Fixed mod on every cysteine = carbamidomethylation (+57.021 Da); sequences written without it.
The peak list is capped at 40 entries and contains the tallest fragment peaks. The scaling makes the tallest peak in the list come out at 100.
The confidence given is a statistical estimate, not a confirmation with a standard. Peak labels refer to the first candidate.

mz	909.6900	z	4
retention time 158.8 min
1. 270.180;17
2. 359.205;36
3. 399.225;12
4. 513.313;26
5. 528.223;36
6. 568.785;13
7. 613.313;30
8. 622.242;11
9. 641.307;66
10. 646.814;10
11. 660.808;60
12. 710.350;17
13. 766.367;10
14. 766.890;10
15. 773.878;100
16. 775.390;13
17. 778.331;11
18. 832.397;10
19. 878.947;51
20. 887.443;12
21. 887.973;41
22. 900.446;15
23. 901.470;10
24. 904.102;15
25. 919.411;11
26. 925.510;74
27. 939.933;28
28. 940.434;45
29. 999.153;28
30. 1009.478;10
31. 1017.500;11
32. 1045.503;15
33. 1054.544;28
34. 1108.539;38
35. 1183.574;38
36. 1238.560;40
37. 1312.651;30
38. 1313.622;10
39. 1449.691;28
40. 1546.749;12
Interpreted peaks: y13^2+ 773.878; y8 925.510; b6 641.307; b12^2+ 660.808; y15^2+ 878.947; b17^2+ isotope 940.434; y19^2+ 1108.539; b11 1183.574; b5 528.223; y11 1312.651; a6 613.313; y9 1054.544; y12 1449.691; b17^2+ 939.933; y4 513.313; b13^2+ 710.350; y13 1546.749; int. PHEEE 622.242; b14^2+ 766.890
What it could be:
1) FGGEHIPNSPFHVLACDPLPHEEEPSEVPQLR isolated at M+1 (probable)
Modified residues: only the fixed ones
Explained intensity: 68%
Precursor neutral mass: 3634.731 Da (M+1 peak)

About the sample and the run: The sample was obtained from Homo sapiens. Experimental condition: material: saphenous vein tissue; clinical group: varicose vein; extract: 4 M guanidine hydrochloride extract. Enzymatic digestion was performed using trypsin. Acquired with HCD fragmentation.